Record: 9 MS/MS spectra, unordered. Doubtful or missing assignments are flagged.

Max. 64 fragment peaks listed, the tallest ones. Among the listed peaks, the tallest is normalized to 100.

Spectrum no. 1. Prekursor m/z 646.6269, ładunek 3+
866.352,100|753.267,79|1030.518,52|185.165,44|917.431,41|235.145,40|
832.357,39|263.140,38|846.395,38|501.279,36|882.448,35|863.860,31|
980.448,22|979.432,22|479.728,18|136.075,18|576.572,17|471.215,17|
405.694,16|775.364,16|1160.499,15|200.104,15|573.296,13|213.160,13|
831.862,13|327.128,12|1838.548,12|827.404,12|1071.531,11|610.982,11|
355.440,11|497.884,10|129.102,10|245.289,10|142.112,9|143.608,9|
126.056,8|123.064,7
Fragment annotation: 753.267 [y6+]; 866.352 [y7+]; 979.432 [y8+]; 501.279 [b4+]; 827.404 [b7+]; 479.728 [b8++]; 1071.531 [b9+]; 129.102 [y1-H2O+]; 405.694 [b7-NH3++]; 471.215 [b8-NH3++]
Call: RKTDPDNMLLC[Carbamidomethyl]DGC[Carbamidomethyl]NK picked at isotope +1
Confidence: probable, 90%
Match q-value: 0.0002
Stretches of unproven order: R1-D4, P5-N7, C11-K16

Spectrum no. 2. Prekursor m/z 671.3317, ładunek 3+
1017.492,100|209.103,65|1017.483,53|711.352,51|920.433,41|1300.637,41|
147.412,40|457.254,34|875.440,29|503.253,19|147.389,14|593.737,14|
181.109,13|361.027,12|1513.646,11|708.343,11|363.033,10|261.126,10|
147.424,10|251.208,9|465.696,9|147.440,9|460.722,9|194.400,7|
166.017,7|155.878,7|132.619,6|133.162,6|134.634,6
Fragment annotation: 457.254 [y4+]; 708.343 [y6+]; 920.433 [y8+]; 460.722 [y8++]; 1017.483 [y9+]; 1300.637 [y12+]; 209.103 [b2+]; 711.352 [b6+]; 181.109 [a2+]; 503.253 [PYLE internal]
Call: HAPYLEPVSPPDNHPANR picked at isotope +1
Confidence: probable, 90%
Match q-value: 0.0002
Stretches of unproven order: H1-A2, P3-E6, P7-S9, P11-D12, N13-H14, P15-R18

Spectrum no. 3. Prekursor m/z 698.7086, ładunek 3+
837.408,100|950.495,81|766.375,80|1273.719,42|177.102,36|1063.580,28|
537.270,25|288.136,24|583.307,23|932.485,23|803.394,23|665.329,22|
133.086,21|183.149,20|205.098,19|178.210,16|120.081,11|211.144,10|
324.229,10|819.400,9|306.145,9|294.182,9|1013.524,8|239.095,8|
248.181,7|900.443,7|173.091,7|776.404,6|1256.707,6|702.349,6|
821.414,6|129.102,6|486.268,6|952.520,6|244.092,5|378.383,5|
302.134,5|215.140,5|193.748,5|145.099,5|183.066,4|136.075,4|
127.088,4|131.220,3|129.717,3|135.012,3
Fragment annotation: 294.182 [y2+]; 537.270 [y4+]; 665.329 [y5+]; 766.375 [y6+]; 837.408 [y7+]; 950.495 [y8+]; 1063.580 [y9+]; 1273.719 [y11+]; 205.098 [b2+]; 306.145 [b3+]; 821.414 [b8+]; 129.102 [y1-H2O+]; 819.400 [y7-H2O+]; 932.485 [y8-H2O+]; 1256.707 [y11-NH3+]; 288.136 [b3-H2O+]; 702.349 [b7-H2O+]; 803.394 [b8-H2O+]; 900.443 [b9-H2O+]; 1013.524 [b10-H2O+]; 177.102 [a2+]; 145.099 [TA-CO internal]; 173.091 [TA internal]; 183.149 [PL-CO internal]; 211.144 [PL internal]; 215.140 [TL internal]; 244.092 [QN[Deamidated] internal]; 302.134 [TAE internal]; 324.229 [PLI internal]; 120.081 [imm F]
Call: GFTAETLTPLILATQN[Deamidated]QFK
Confidence: probable, 85%
Other candidates: GFTAETLTPLILATQNQ[Deamidated]FK (unlikely, 15%)
The fragments leave the site open.
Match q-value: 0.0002
Stretches of unproven order: G1-F2, A4-T8, P9-L10, N16-Q17, F18-K19

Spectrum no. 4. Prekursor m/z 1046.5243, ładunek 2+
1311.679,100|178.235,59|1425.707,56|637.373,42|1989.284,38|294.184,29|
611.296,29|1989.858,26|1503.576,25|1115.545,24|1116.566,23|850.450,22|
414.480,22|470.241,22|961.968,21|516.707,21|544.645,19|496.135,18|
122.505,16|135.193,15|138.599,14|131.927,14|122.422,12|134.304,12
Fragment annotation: 294.184 [y2+]; 637.373 [y5+]; 1115.545 [y9+]; 1311.679 [y11+]; 1425.707 [y12+]
Call: VAPNN[Deamidated]GINPVYGEEPFVFK
Confidence: likely, 75%
Other candidates: VAPN[Deamidated]NGINPVYGEEPFVFK (unlikely, 10%)

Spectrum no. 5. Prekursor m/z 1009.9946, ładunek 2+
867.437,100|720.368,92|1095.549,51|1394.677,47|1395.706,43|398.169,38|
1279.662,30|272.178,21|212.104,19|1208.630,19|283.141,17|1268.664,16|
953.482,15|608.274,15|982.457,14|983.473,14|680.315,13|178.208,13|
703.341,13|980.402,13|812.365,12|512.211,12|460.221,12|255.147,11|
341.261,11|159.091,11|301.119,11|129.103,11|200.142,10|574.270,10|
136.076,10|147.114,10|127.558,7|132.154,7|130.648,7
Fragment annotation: 147.114 [y1+]; 720.368 [y6+]; 867.437 [y7+]; 982.457 [y8+]; 1095.549 [y9+]; 1208.630 [y10+]; 1279.662 [y11+]; 1394.677 [y12+]; 212.104 [b2+]; 512.211 [b5+]; 129.103 [y1-H2O+]; 703.341 [y6-NH3+]; 608.274 [b6-NH3+]; 283.141 [PGQ internal]; 398.169 [PGQD internal]; 460.221 [FPSQ internal]
Call: NPGQDLN[Deamidated]ALLDFPSQFNK
Confidence: probable, 90%
Stretches of unproven order: N1-P2, G3-D5, P13-N17

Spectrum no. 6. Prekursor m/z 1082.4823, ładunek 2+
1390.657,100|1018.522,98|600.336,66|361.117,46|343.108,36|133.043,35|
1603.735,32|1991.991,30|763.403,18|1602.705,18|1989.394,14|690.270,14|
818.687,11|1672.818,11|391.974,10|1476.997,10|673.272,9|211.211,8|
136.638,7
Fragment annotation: 600.336 [y5+]; 763.403 [y6+]; 1390.657 [y12+]; 1602.705 [y14+]; 361.117 [b3+]; 343.108 [b3-H2O+]; 133.043 [imm C(cam)]
Call: EAC[Carbamidomethyl]LSPDPTNEADYPENIK picked at isotope +1
Confidence: probable, 90%
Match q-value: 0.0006
Stretches of unproven order: E1-C3, L4-S5, P6-D7, P8-D13, P15-K19

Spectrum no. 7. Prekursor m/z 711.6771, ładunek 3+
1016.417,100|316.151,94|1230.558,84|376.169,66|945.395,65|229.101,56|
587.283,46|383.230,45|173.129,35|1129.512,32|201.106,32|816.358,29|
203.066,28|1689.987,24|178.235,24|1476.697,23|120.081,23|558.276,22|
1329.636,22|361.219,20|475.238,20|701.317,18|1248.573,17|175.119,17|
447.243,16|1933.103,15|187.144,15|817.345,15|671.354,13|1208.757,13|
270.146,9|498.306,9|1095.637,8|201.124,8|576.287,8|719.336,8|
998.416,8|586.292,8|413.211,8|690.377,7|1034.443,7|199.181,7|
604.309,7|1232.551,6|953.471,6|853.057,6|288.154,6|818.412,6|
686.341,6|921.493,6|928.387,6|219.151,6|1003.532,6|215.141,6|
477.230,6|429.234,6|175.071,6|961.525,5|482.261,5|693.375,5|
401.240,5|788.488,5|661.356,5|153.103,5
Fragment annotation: none made
Call: no confident match

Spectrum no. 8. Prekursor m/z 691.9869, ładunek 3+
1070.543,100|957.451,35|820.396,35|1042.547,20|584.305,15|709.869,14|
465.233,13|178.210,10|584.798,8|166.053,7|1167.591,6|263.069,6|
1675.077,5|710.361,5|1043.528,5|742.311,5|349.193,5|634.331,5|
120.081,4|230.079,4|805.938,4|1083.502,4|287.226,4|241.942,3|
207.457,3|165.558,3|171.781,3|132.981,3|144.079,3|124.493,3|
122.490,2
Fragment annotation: 166.053 [y1+]; 634.331 [b6+]; 820.396 [b8+]; 957.451 [b9+]; 1070.543 [b10+]; 1167.591 [b11+]; 584.305 [b11++]; 709.869 [b14++]; 263.069 [y2-NH3+]; 1042.547 [a10+]; 230.079 [ND internal]; 120.081 [imm F]
Call: RPAPPDADHLPPPGFNDNM[Oxidation]
Confidence: probable, 90%
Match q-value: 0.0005
Peptide ends: one end was not made by the enzyme
Stretches of unproven order: R1-D6, A7-D8, P12-G14, F15-N18

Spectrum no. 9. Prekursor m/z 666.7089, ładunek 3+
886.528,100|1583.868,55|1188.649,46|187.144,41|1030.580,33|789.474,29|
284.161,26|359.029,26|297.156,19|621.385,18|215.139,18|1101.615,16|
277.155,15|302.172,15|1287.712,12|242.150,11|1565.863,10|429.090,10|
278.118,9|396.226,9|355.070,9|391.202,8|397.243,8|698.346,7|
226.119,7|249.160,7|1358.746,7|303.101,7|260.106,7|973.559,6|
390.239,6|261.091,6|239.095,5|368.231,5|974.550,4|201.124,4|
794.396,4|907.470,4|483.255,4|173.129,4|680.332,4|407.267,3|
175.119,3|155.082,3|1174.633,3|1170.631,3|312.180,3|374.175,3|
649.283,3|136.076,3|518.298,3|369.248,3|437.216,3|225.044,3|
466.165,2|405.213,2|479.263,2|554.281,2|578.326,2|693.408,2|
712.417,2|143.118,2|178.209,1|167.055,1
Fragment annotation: 175.119 [y1+]; 312.180 [y2+]; 621.385 [y5+]; 789.474 [y7+]; 886.528 [y8+]; 973.559 [y9+]; 1030.580 [y10+]; 1101.615 [y11+]; 1188.649 [y12+]; 1287.712 [y13+]; 1358.746 [y14+]; 1583.868 [y17+]; 215.139 [b2+]; 302.172 [b3+]; 1170.631 [y12-H2O+]; 1565.863 [y17-H2O+]; 284.161 [b3-H2O+]; 397.243 [b4-H2O+]; 187.144 [a2+]; 155.082 [PG internal]; 173.129 [LS-CO internal]; 201.124 [LS internal]; 226.119 [PGA internal]; 242.150 [AAV internal]; 297.156 [PGAA internal]; 396.226 [PGAAV internal]; 483.255 [PGAAVS internal]
Call: TLSLPGAAVSAGSPPAPVLHR
Confidence: confident, 99%
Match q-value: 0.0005
Peptide ends: one end was not made by the enzyme
Stretches of unproven order: T1-L2, P5-A7, P15-A16, P17-L19

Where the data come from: Species listed for the study: Spodoptera frugiperda and Trichoplusia ni. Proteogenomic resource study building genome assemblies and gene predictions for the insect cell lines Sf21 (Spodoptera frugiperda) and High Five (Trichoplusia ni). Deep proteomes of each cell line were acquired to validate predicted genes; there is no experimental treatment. Proteins were digested with trypsin. Fragments with a clear isotope pattern were recalculated as singly charged ions.